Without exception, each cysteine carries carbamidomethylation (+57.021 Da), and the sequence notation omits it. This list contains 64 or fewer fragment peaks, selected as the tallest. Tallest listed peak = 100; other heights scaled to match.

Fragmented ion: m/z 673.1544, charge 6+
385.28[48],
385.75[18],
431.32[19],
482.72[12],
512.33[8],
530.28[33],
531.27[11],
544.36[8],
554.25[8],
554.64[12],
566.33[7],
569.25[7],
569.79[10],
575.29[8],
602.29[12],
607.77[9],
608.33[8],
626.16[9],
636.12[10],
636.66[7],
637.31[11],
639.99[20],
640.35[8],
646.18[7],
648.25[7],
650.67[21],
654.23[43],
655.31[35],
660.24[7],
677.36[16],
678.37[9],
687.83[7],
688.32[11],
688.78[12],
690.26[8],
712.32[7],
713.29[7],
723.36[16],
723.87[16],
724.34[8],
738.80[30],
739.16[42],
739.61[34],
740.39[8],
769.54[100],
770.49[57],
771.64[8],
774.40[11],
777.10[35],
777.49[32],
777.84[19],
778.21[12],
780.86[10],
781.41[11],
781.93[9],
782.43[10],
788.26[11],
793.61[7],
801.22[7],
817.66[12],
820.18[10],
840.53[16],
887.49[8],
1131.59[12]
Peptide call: SAELEFPLDEPDSM[+15.9949]GADPGPPDEKDPLGAEAAPGALGQVK
Assignment confidence: good
PTMs: oxidation on M14; Molecular formula: C174H269N43O65S; Calculated monoisotopic mass: 4032.8786 Da; Precursor mass error: +1.0 ppm; Explained intensity: 41%; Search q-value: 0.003; Organism: Homo sapiens; Measured neutral mass: 4032.883 Da
Marked peaks: 385.28 (y8++) | 431.32 (y4) | 530.28 (b5) | 531.27 (b5 iso1) | 544.36 (y5) | 566.33 (b10++) | 677.36 (b6) | 678.37 (b6 iso1) | 739.16 (y23+++) | 769.54 (y8) | 770.49 (y8 iso1) | 774.40 (b7) | 777.10 (y24+++) | 840.53 (y9) | 887.49 (b8) | 1131.59 (b10)

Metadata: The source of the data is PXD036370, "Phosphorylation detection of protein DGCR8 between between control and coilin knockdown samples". The analysed material came from Homo sapiens. The proteins underwent trypsin digestion. Fragmentation: CID; instrument: Orbitrap Fusion. Expect fragment mass errors of up to 0.5 m/z.